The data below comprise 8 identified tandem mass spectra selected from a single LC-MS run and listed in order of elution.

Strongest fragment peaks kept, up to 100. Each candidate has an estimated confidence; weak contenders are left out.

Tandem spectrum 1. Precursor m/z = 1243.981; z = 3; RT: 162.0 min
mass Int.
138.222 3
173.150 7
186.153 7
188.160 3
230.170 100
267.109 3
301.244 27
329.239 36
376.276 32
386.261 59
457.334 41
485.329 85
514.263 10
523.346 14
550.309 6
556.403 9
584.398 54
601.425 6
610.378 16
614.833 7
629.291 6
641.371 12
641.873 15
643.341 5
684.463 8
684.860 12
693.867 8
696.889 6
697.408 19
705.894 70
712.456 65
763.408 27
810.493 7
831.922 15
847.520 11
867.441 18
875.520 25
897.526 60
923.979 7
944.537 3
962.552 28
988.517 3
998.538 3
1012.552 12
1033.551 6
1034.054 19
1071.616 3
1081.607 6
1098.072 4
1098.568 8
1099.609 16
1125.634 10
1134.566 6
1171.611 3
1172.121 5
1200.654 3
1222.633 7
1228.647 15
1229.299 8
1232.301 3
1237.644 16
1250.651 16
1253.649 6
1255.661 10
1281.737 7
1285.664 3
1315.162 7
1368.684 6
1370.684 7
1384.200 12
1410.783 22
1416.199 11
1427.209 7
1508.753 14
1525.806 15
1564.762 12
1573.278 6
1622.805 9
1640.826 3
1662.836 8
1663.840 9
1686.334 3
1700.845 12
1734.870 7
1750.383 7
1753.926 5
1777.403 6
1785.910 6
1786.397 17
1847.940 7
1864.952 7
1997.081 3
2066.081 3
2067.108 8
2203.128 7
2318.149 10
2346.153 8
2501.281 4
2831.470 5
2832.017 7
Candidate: (tmt)-VGVVQYSHEGTFEAIQLDDERIDSLSSFK(tmt) as its M+2 isotope (0.99)
Chemical formula: C160[13C]8H261N39[15N]2O54
Calculated monoisotopic mass: 3726.9147 Da
Intensity explained: 84%
From protein: Collagen alpha-2(VI) chain (COL6A2, P12110)
Precursor neutral mass: 3728.921 Da (M+2 peak)
Order taken from the database: none
Ions assigned:
| m/z | ion |
|---|---|
| 230.170 | tag ion |
| 267.109 | internal HE |
| 301.244 | a1 |
| 329.239 | b1 |
| 376.276 | y1 |
| 386.261 | b2 |
| 457.334 | a3 |
| 485.329 | b3 |
| 514.263 | internal DERI |
| 523.346 | y2 |
| 550.309 | b8^2 |
| 556.403 | a4 |
| 584.398 | b4 |
| 610.378 | y3 |
| 614.833 | b9^2 |
| 641.371 | y9^2 |
| 641.873 | y9^2 13C |
| 643.341 | b10^2 |
| 684.463 | a5 |
| 684.860 | b11-H2O^2 |
| 693.867 | b11^2 |
| 696.889 | y10-H2O^2 |
| 697.408 | y4 |
| 705.894 | y10^2 |
| 712.456 | b5 |
| 763.408 | y11^2 |
| 810.493 | y5 |
| 831.922 | b13^2 |
| 847.520 | a6 |
| 867.441 | b14^2 |
| 875.520 | b6 |
| 897.526 | y6 |
| 923.979 | b15^2 |
| 944.537 | b7-H2O |
| 962.552 | b7 |
| 1012.552 | y7 |
| 1033.551 | y16^2 |
| 1034.054 | y16^2 13C |
| 1071.616 | a8 |
| 1081.607 | b8-H2O |
| 1098.072 | y17^2 |
| 1098.568 | y17^2 13C |
| 1099.609 | b8 |
| 1125.634 | y8 |
| 1171.611 | y18^2 |
| 1172.121 | y18^2 13C |
| 1200.654 | a9 |
| 1228.647 | b9 |
| 1237.644 | prec-NH3^3 |
| 1250.651 | y20^2 |
| 1281.737 | y9 |
| 1285.664 | b10 |
| 1315.162 | y21^2 |
| 1410.783 | y10 |
| 1416.199 | b23^2 |
| 1427.209 | y23^2 |
| 1508.753 | y24^2 |
| 1525.806 | y11 |
| 1640.826 | y12 |
| 1662.836 | b13 |
| 1663.840 | b13 13C |
| 1753.926 | y13 |
| 1864.952 | y14-NH3 |
| 2066.081 | y16 |
| 2203.128 | b18 |
| 2318.149 | b19 |

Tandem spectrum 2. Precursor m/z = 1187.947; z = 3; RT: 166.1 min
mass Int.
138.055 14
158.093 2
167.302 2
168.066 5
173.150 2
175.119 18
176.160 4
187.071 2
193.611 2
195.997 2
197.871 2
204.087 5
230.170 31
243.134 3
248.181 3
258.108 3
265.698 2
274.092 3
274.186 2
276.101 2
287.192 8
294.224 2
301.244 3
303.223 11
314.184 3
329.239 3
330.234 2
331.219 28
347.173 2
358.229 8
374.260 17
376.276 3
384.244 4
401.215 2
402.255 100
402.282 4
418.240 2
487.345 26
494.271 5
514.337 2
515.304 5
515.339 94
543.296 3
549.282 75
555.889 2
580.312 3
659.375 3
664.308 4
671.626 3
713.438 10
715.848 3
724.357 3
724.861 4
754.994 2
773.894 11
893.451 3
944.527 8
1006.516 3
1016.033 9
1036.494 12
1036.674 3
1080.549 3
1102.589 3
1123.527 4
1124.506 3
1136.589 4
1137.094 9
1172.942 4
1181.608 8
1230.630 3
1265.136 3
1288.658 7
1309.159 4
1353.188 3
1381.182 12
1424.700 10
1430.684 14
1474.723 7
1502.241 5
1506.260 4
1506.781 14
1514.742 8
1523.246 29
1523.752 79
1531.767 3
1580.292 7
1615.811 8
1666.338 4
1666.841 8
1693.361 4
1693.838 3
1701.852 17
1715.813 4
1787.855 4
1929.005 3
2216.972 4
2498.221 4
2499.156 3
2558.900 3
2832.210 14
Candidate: (tmt)-TALPTSGSSAGELELLAGEVPARSPGAFDMSGVR as its M+2 isotope (0.99)
Chemical formula: C150[13C]4H252N41[15N]O52S
Calculated monoisotopic mass: 3558.8191 Da
Intensity explained: 71%
From protein: Epsin-1 (EPN1, Q9Y6I3)
Precursor neutral mass: 3560.819 Da (M+2 peak)
Order taken from the database: S6-S8, G11-E12, L13-E19, P21-R23, P25-F28, S31-G32
Ions assigned:
| m/z | ion |
|---|---|
| 158.093 | y1-NH3 |
| 175.119 | y1 |
| 187.071 | internal GE |
| 230.170 | tag ion |
| 243.134 | internal EL |
| 258.108 | internal AGE |
| 274.186 | y2 |
| 276.101 | internal MSG |
| 303.223 | a1 |
| 314.184 | y3-NH3 |
| 331.219 | b1 |
| 374.260 | a2 |
| 384.244 | b2-H2O |
| 401.215 | y4-NH3 |
| 402.255 | b2 |
| 418.240 | y4 |
| 487.345 | a3 |
| 515.339 | b3 |
| 549.282 | y5 |
| 664.308 | y6 |
| 713.438 | b5 |
| 715.848 | y14-NH3^2 |
| 724.357 | y14^2 |
| 724.861 | y14^2 13C |
| 773.894 | y15^2 |
| 944.527 | b8 |
| 1006.516 | y20-H2O^2 |
| 1036.494 | y10 |
| 1102.589 | b10 |
| 1123.527 | y11 |
| 1136.589 | y22^2 |
| 1137.094 | y22^2 13C |
| 1181.608 | prec-NH3^3 |
| 1265.136 | y25^2 |
| 1288.658 | b12 |
| 1430.684 | y14-NH3 |
| 1474.723 | y30^2 |
| 1514.742 | y31-NH3^2 |
| 1523.246 | y31^2 |
| 1523.752 | y31^2 13C |
| 1693.361 | b33^2 |
| 1715.813 | y17-NH3 |

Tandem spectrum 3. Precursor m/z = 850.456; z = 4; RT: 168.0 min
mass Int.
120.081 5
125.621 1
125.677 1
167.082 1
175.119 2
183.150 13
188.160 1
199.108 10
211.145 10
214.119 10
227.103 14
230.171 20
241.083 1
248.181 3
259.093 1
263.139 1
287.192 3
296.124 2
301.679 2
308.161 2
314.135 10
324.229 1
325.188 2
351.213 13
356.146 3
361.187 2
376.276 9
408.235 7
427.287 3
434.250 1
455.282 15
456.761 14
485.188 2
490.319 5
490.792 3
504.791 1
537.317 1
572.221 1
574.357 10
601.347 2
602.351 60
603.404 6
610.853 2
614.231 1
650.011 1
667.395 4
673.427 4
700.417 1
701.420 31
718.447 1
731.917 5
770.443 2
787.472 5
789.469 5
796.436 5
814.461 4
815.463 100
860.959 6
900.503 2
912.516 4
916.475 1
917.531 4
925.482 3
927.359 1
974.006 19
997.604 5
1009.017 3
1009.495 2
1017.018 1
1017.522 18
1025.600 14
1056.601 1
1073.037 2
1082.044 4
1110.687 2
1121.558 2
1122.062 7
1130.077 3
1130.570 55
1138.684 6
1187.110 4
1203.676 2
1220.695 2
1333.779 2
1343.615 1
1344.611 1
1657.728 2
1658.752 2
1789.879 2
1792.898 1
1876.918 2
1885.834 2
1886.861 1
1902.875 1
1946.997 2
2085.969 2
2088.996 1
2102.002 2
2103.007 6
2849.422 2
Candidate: (tmt)-GPAFVNPLIPESPEEEELFRQGELNK(tmt) as its M+1 isotope (0.99)
Chemical formula: C148[13C]8H243N35[15N]2O47
Calculated monoisotopic mass: 3396.7971 Da
Intensity explained: 84%
From protein: Acyl-coenzyme A thioesterase 9, mitochondrial (ACOT9, Q9Y305)
Precursor neutral mass: 3397.795 Da (M+1 peak)
Order taken from the database: P2-A3, G22-E23
Ions assigned:
| m/z | ion |
|---|---|
| 120.081 | immonium F |
| 183.150 | internal PL-CO |
| 199.108 | internal PE-CO |
| 211.145 | internal PL |
| 214.119 | internal VN |
| 227.103 | internal PE |
| 230.171 | tag ion |
| 241.083 | internal EE-H2O |
| 259.093 | internal EE |
| 287.192 | b1 |
| 296.124 | internal PES-H2O |
| 314.135 | internal PES |
| 324.229 | internal PLI |
| 325.188 | internal NPL |
| 356.146 | internal PEE |
| 361.187 | internal FVN |
| 376.276 | y1 |
| 427.287 | a3 |
| 455.282 | b3 |
| 485.188 | internal PEEE |
| 490.319 | y2 |
| 537.317 | y7^2 |
| 574.357 | a4 |
| 602.351 | b4 |
| 603.404 | y3 |
| 610.853 | y8^2 |
| 614.231 | internal PEEEE |
| 667.395 | y9^2 |
| 673.427 | a5 |
| 701.420 | b5 |
| 731.917 | y10^2 |
| 787.472 | a6 |
| 789.469 | y5 |
| 796.436 | y11^2 |
| 815.463 | b6 |
| 860.959 | y12^2 |
| 900.503 | y6-NH3 |
| 912.516 | b7 |
| 916.475 | y13-H2O^2 |
| 917.531 | y6 |
| 925.482 | y13^2 |
| 974.006 | y14^2 |
| 997.604 | a8 |
| 1009.017 | y15-NH3^2 |
| 1017.522 | y15^2 |
| 1025.600 | b8 |
| 1056.601 | y7-NH3 |
| 1073.037 | y16-H2O^2 |
| 1082.044 | y16^2 |
| 1110.687 | a9 |
| 1121.558 | y17-H2O^2 |
| 1122.062 | y17-NH3^2 |
| 1130.570 | y17^2 |
| 1138.684 | b9 |
| 1187.110 | y18^2 |
| 1203.676 | y8-NH3 |
| 1220.695 | y8 |
| 1333.779 | y9 |
| 1946.997 | y14 |

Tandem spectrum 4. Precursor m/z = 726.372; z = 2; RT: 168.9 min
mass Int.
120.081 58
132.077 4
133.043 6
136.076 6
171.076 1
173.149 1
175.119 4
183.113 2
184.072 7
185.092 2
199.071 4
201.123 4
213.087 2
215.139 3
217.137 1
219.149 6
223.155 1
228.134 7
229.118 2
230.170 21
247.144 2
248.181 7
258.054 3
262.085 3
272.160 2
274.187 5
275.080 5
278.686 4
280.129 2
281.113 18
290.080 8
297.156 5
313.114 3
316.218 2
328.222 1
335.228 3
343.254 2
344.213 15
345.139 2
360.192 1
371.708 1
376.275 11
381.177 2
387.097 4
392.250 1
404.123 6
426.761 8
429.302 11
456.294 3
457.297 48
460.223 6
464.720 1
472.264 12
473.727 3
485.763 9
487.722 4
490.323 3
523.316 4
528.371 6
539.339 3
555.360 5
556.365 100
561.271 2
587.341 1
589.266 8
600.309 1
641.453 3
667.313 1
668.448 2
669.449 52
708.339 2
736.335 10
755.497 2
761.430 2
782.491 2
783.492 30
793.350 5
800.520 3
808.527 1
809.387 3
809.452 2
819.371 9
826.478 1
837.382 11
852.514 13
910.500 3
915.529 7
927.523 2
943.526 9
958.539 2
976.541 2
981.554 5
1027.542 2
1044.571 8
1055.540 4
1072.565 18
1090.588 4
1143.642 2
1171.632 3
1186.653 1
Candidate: (tmt)-NLVINC(cam)EVFD (0.99)
Chemical formula: C61[13C]4H103N14[15N]O20S
Calculated monoisotopic mass: 1450.7329 Da
Intensity explained: 65%
From protein: Histidine-rich glycoprotein (HRG, P04196)
Precursor neutral mass: 1450.729 Da
Order taken from the database: F9-D10
Ions assigned:
| m/z | ion |
|---|---|
| 120.081 | immonium F |
| 133.043 | immonium C(cam) |
| 201.123 | internal EV-CO |
| 219.149 | internal VF-CO |
| 228.134 | internal IN |
| 229.118 | internal EV |
| 230.170 | tag ion |
| 247.144 | internal VF |
| 262.085 | internal C(cam)E-CO |
| 275.080 | internal NC(cam) |
| 281.113 | y2 |
| 290.080 | internal C(cam)E |
| 316.218 | a1 |
| 344.213 | b1 |
| 404.123 | internal NC(cam)E |
| 429.302 | a2 |
| 457.297 | b2 |
| 528.371 | a3 |
| 539.339 | b3-NH3 |
| 556.365 | b3 |
| 641.453 | a4 |
| 669.449 | b4 |
| 755.497 | a5 |
| 783.492 | b5 |
| 915.529 | a6 |
| 943.526 | b6 |
| 1044.571 | a7 |
| 1055.540 | b7-NH3 |
| 1072.565 | b7 |
| 1143.642 | a8 |
| 1171.632 | b8 |

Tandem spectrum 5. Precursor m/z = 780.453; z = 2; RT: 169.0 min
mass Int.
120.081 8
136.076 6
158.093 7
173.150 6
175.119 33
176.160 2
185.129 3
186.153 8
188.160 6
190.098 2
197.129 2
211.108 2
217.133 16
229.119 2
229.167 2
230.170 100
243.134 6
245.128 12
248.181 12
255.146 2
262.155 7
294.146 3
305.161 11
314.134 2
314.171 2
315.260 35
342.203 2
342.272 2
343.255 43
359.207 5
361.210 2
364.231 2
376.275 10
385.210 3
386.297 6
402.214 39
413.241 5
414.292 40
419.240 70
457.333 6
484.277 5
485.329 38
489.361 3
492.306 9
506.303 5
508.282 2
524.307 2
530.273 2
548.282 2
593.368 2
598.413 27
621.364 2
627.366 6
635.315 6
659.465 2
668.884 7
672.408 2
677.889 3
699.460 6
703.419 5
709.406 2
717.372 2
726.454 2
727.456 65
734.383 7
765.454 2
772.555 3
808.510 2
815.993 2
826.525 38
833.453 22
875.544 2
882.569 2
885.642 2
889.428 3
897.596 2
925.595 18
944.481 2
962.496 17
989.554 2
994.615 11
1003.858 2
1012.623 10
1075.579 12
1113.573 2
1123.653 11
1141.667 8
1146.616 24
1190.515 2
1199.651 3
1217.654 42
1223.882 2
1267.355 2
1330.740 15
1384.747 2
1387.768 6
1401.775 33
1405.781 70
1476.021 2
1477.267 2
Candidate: (tmt)-LAALEVVSEPFR (0.99)
Chemical formula: C69[13C]4H119N16[15N]O20
Calculated monoisotopic mass: 1558.8922 Da
Intensity explained: 74%
From protein: 26S proteasome non-ATPase regulatory subunit 2 (PSMD2, Q13200)
Precursor neutral mass: 1558.891 Da
Order taken from the database: P10-F11
Ions assigned:
| m/z | ion |
|---|---|
| 120.081 | immonium F |
| 158.093 | y1-NH3 |
| 175.119 | y1 |
| 185.129 | internal AL |
| 211.108 | internal EV-H2O |
| 217.133 | internal PF-CO |
| 229.119 | internal EV |
| 230.170 | tag ion |
| 243.134 | internal LE |
| 245.128 | internal PF |
| 305.161 | y2-NH3 |
| 314.134 | internal SEP |
| 314.171 | internal ALE |
| 315.260 | a1 |
| 342.203 | internal LEV |
| 343.255 | b1 |
| 385.210 | internal AALE |
| 386.297 | a2 |
| 402.214 | y3-NH3 |
| 413.241 | internal ALEV |
| 414.292 | b2 |
| 419.240 | y3 |
| 457.333 | a3 |
| 485.329 | b3 |
| 530.273 | y4-H2O |
| 548.282 | y4 |
| 598.413 | b4 |
| 635.315 | y5 |
| 699.460 | a5 |
| 727.456 | b5 |
| 734.383 | y6 |
| 808.510 | b6-H2O |
| 826.525 | b6 |
| 833.453 | y7 |
| 897.596 | a7 |
| 925.595 | b7 |
| 944.481 | y8-H2O |
| 962.496 | y8 |
| 994.615 | b8-H2O |
| 1012.623 | b8 |
| 1075.579 | y9 |
| 1123.653 | b9-H2O |
| 1141.667 | b9 |
| 1146.616 | y10 |
| 1199.651 | y11-H2O |
| 1217.654 | y11 |

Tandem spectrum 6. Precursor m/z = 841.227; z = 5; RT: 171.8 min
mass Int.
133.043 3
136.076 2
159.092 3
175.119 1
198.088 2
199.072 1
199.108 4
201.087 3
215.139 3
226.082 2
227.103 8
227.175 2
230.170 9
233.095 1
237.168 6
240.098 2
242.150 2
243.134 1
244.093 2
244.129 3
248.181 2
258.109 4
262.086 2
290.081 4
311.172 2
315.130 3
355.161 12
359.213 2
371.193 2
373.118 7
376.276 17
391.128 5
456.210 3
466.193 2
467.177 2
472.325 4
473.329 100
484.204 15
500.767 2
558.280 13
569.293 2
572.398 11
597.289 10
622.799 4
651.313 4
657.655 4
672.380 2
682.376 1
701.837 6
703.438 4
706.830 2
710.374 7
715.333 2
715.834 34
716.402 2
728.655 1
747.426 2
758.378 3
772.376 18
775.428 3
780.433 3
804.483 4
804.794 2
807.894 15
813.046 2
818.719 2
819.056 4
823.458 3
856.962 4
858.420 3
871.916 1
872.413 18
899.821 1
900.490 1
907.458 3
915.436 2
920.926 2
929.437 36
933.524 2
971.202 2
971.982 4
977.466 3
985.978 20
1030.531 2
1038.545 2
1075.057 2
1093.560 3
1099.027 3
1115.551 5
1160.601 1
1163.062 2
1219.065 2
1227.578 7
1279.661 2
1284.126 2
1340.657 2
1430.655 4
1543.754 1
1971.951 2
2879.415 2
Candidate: (tmt)-EERGEAVDEGEIAENLPEQEILIQSVC(cam)ETMVPK(tmt) as its M+2 isotope (0.90); else (tmt)-EERGEAVDEGEIAENLPEQEILIQ(deam)SVC(cam)ETMVPK(tmt) as its M+1 isotope (0.05)
Chemical formula: C173[13C]8H297N43[15N]2O64S2
Calculated monoisotopic mass: 4199.1020 Da
Intensity explained: 82%
From protein: Cytoplasmic dynein 1 heavy chain 1 (DYNC1H1, Q14204)
Precursor neutral mass: 4201.099 Da (M+2 peak)
Order taken from the database: E2-V7, P17-E18, I23-Q24, S25-V26
Ions assigned, taking the likeliest candidate:
| m/z | ion |
|---|---|
| 133.043 | immonium C(cam) |
| 199.108 | internal PE-CO |
| 201.087 | internal EA |
| 215.139 | internal EI-CO |
| 226.082 | internal EN-H2O |
| 227.103 | internal PE |
| 227.175 | internal IL |
| 230.170 | tag ion |
| 233.095 | internal TM |
| 237.168 | y2^2 |
| 240.098 | internal EQ-H2O |
| 242.150 | internal IQ |
| 243.134 | internal EI |
| 244.093 | internal EN |
| 258.109 | internal EQ |
| 262.086 | internal C(cam)E-CO |
| 290.081 | internal C(cam)E |
| 315.130 | internal AEN |
| 355.161 | internal PEQ |
| 359.213 | b1 |
| 371.193 | internal QEI |
| 373.118 | internal C(cam)ET-H2O |
| 376.276 | y1 |
| 391.128 | internal C(cam)ET |
| 473.329 | y2 |
| 484.204 | internal PEQE |
| 500.767 | b7^2 |
| 558.280 | b8^2 |
| 572.398 | y3 |
| 597.289 | internal PEQEI |
| 622.799 | b9^2 |
| 651.313 | b10^2 |
| 703.438 | y4 |
| 706.830 | b11-H2O^2 |
| 710.374 | internal PEQEIL |
| 715.834 | b11^2 |
| 772.376 | b12^2 |
| 804.483 | y5 |
| 807.894 | b13^2 |
| 872.413 | b14^2 |
| 920.926 | b15-NH3^2 |
| 929.437 | b15^2 |
| 933.524 | y6 |
| 977.466 | b16-NH3^2 |
| 985.978 | b16^2 |
| 1093.560 | y7 |
| 1099.027 | b18^2 |
| 1115.551 | b8 |
| 1163.062 | b19^2 |
| 1219.065 | b20-NH3^2 |
| 1227.578 | b20^2 |
| 1279.661 | y9 |
| 1284.126 | b21^2 |
| 1340.657 | b22^2 |
| 1430.655 | b11 |
| 1543.754 | b12 |

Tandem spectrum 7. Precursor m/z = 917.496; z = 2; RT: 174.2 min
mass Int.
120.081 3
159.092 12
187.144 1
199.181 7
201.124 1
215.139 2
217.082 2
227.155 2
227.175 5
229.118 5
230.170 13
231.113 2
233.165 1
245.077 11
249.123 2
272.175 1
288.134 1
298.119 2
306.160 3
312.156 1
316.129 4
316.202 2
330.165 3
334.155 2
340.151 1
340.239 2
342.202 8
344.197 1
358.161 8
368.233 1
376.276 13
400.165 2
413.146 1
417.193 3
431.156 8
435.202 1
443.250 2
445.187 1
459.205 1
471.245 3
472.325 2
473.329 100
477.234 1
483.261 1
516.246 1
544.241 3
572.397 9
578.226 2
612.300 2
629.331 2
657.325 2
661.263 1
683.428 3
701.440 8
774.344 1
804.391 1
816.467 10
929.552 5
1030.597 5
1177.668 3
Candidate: LLDEWFTLDEVPK(tmt) (0.99)
Chemical formula: C84[13C]4H133N16[15N]O25
Calculated monoisotopic mass: 1832.9763 Da
Intensity explained: 93%
From protein: Extended synaptotagmin-2 (ESYT2, A0FGR8)
Precursor neutral mass: 1832.977 Da
Order taken from the database: none
Ions assigned:
| m/z | ion |
|---|---|
| 120.081 | immonium F |
| 159.092 | immonium W |
| 187.144 | internal TL-CO |
| 199.181 | a2 |
| 201.124 | internal LD-CO |
| 215.139 | internal TL |
| 217.082 | internal DE-CO |
| 227.175 | b2 |
| 229.118 | internal LD |
| 230.170 | tag ion |
| 231.113 | internal FT-H2O |
| 245.077 | internal DE |
| 249.123 | internal FT |
| 288.134 | internal EW-CO |
| 298.119 | internal EW-H2O |
| 306.160 | internal WF-CO |
| 312.156 | internal TLD-H2O |
| 316.129 | internal EW |
| 330.165 | internal TLD |
| 334.155 | internal WF |
| 340.151 | internal LDE-H2O |
| 342.202 | b3 |
| 358.161 | internal LDE |
| 376.276 | y1 |
| 413.146 | internal DEW-H2O |
| 417.193 | internal WFT-H2O |
| 431.156 | internal DEW |
| 435.202 | internal WFT |
| 443.250 | a4 |
| 459.205 | internal TLDE |
| 471.245 | b4 |
| 473.329 | y2 |
| 477.234 | internal FTLD |
| 544.241 | internal LDEW |
| 572.397 | y3 |
| 578.226 | internal DEWF |
| 629.331 | a5 |
| 657.325 | b5 |
| 683.428 | y4-H2O |
| 701.440 | y4 |
| 804.391 | b6 |
| 816.467 | y5 |
| 929.552 | y6 |
| 1030.597 | y7 |
| 1177.668 | y8 |

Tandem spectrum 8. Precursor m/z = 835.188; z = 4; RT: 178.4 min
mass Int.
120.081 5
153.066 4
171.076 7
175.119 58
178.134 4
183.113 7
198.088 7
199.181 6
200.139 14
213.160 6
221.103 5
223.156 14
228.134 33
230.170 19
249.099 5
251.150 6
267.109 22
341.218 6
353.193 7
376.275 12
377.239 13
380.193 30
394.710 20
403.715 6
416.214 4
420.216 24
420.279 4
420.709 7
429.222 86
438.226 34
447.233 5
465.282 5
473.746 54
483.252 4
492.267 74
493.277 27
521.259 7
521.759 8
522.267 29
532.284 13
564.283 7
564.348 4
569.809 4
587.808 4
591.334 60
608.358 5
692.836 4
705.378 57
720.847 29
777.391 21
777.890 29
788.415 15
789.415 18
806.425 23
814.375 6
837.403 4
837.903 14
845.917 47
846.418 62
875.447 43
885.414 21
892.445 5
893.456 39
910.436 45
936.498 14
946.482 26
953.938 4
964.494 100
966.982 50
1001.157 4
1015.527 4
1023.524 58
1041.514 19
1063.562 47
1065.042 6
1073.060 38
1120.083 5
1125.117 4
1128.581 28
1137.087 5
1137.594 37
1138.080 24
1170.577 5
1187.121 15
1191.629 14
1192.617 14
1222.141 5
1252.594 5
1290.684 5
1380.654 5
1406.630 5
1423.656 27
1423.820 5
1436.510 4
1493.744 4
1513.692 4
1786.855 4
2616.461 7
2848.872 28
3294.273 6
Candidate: (tmt)-FDVNTSAVQVLIEHIGNLDRAYEFAER as its M+2 isotope (0.99)
Chemical formula: C146[13C]4H232N39[15N]O46
Calculated monoisotopic mass: 3334.7149 Da
Intensity explained: 73%
From protein: Clathrin heavy chain 1 (CLTC, Q00610)
Precursor neutral mass: 3336.723 Da (M+2 peak)
Order taken from the database: G16-D19, Y22-E23, F24-E26
Ions assigned:
| m/z | ion |
|---|---|
| 120.081 | immonium F |
| 175.119 | y1 |
| 200.139 | internal VQ-CO |
| 213.160 | internal VL |
| 223.156 | internal HI-CO |
| 228.134 | internal VQ |
| 230.170 | tag ion |
| 249.099 | internal EH-H2O |
| 251.150 | internal HI |
| 267.109 | internal EH |
| 341.218 | internal QVL |
| 377.239 | b1 |
| 380.193 | internal IEH |
| 492.267 | b2 |
| 493.277 | internal LIEH |
| 521.259 | y8^2 |
| 521.759 | y8^2 13C |
| 522.267 | y4 |
| 564.283 | y14^3 |
| 591.334 | b3 |
| 705.378 | b4 |
| 720.847 | y12^2 |
| 777.391 | y13^2 |
| 777.890 | y13^2 13C |
| 788.415 | b5-H2O |
| 789.415 | b5-H2O 13C |
| 806.425 | b5 |
| 814.375 | y6 |
| 837.403 | y14-NH3^2 |
| 837.903 | y14-NH3^2 13C |
| 845.917 | y14^2 |
| 846.418 | y14^2 13C |
| 875.447 | b6-H2O |
| 885.414 | y7 |
| 893.456 | b6 |
| 910.436 | y15^2 |
| 936.498 | a7 |
| 946.482 | b7-H2O |
| 964.494 | b7 |
| 966.982 | y16^2 |
| 1023.524 | y17^2 |
| 1041.514 | y8 |
| 1063.562 | b8 |
| 1073.060 | y18^2 |
| 1128.581 | y19-NH3^2 |
| 1137.087 | y19^2 |
| 1137.594 | y19^2 13C |
| 1191.629 | b9 |
| 1222.141 | y21^2 |
| 1252.594 | y10-NH3 |
| 1290.684 | b10 |
| 1423.656 | y12-NH3 |

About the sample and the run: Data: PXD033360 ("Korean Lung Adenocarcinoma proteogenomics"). The biological source of the sample is Homo sapiens. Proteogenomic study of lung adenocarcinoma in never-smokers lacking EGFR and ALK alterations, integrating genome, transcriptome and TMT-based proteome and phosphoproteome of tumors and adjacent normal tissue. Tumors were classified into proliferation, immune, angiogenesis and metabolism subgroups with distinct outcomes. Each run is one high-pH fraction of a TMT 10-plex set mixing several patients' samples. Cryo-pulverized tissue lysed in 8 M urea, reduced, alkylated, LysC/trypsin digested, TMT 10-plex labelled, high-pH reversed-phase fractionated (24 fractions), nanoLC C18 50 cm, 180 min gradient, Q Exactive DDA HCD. Sample details: material: lung tissue; clinical group: never-smoker lung adenocarcinoma without EGFR or ALK alteration; extract: tryptic peptides, high-pH reversed-phase fraction, global proteome; fraction: 13. Protease used: trypsin. Spectra from Q Exactive, fragmentation method HCD.